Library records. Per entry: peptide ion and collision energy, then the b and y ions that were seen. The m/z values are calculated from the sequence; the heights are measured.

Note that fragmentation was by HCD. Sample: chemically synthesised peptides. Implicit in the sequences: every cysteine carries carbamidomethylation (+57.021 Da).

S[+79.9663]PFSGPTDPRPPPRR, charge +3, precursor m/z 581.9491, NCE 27
175.119 ... 30 [y1]
412.127 ... 30 [b3]
438.270 ... 999 [y7 2+]
499.159 ... 10 [b4]
546.307 ... 30 [y9 2+]
594.833 ... 30 [y10 2+]
622.378 ... 20 [y5]
623.344 ... 100 [y11 2+]
653.233 ... 10 [b6]
666.860 ... 180 [y12 2+]
740.394 ... 50 [y13 2+]
869.308 ... 20 [b8]

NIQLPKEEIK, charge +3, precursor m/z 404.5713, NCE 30
147.113 ... 350 [y1]
228.134 ... 60 [b2]
260.197 ... 430 [y2]
323.692 ... 50 [y5 2+]
356.193 ... 20 [b3]
372.219 ... 999 [y6 2+]
389.239 ... 60 [y3]
428.761 ... 430 [y7 2+]
492.790 ... 120 [y8 2+]
518.282 ... 250 [y4]
549.332 ... 50 [y9 2+]
646.377 ... 150 [y5]
743.430 ... 799 [y6]
856.514 ... 110 [y7]

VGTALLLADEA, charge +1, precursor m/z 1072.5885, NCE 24
442.266 ... 240 [b5]
518.246 ... 130 [y5]
555.350 ... 999 [b6]
631.330 ... 280 [y6]
668.434 ... 899 [b7]
739.471 ... 709 [b8]
744.414 ... 140 [y7]
854.498 ... 629 [b9]
983.541 ... 929 [b10]